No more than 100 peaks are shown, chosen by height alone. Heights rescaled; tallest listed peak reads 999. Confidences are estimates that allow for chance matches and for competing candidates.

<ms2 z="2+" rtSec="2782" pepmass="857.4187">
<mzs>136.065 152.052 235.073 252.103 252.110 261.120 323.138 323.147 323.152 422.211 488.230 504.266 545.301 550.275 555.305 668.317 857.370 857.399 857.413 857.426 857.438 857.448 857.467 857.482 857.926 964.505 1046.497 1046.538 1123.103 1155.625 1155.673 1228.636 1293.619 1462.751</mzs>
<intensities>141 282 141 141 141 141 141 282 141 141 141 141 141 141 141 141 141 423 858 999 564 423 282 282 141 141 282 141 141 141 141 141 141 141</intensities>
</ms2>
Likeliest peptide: NHAVVM(ox)PDADVDSTVK (90%)
Molecular formula: C71H116N20O27S; Mass error: +11.0 ppm; Explained intensity: 25%; Species: Chlamydomonas reinhardtii; Observed mass: 1712.823 Da
Identified fragments:
m/z 252.11: b(2)
m/z 323.15: b(3)
m/z 422.21: b(4)
m/z 504.27: b(5)-NH3
m/z 668.32: b(6)
m/z 857.41: precursor++
m/z 1046.50: y(10)

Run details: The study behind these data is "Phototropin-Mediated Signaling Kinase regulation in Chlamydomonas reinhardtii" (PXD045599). The sample comes from Chlamydomonas reinhardtii. For digestion, trypsin was used. Instrument = TripleTOF 5600.